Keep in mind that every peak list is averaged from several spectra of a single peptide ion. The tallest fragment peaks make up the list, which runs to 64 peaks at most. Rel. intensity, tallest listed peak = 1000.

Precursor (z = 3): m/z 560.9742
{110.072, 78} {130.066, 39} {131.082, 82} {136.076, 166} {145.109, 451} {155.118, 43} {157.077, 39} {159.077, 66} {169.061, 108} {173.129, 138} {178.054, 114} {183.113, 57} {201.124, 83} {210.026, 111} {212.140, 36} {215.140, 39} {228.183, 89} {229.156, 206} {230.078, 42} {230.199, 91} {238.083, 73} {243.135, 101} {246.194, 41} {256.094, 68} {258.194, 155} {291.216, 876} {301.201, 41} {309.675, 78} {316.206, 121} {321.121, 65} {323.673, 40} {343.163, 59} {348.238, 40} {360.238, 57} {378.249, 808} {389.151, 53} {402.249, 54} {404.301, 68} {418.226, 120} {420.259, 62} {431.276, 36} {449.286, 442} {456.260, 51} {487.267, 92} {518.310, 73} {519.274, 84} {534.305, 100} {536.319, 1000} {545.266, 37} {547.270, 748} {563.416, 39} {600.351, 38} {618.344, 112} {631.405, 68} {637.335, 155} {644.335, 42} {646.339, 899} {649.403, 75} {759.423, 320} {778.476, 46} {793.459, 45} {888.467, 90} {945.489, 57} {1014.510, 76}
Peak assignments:
- 536.319: y4
- 646.339: b4
- 291.216: y1
- 378.249: y2
- 547.270: b3
- 145.109: intact tag
- 449.286: y3
- 759.423: b5
- 258.194: b1
- 173.129: SI-CO internal
- 418.226: b2
- 618.344: a4
- 243.135: LE internal
- 230.199: a1
- 888.467: b6
- 519.274: a3
- 201.124: SI internal
- 131.082: SA-CO internal
- 1014.510: b8-H2O
- 649.403: y5
- 518.310: y4-H2O
- 159.077: SA internal
- 360.238: y2-H2O
- 945.489: b7
- 183.113: SI-H2O internal
- 389.151: C(cam)EV internal
- 793.459: y7
- 215.140: LE-CO internal
- 431.276: y3-H2O
Candidates:
1) (itraq4)-LC(cam)EVLEGSISASK(itraq4) (prob. 0.99)
Modified residues: an iTRAQ 4-plex tag on the N-terminus, carbamidomethylation on C2 and an iTRAQ 4-plex tag on K13
Residues the ladder does not order: none

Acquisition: Derived from Plasmodium falciparum. Fragmentation by HCD.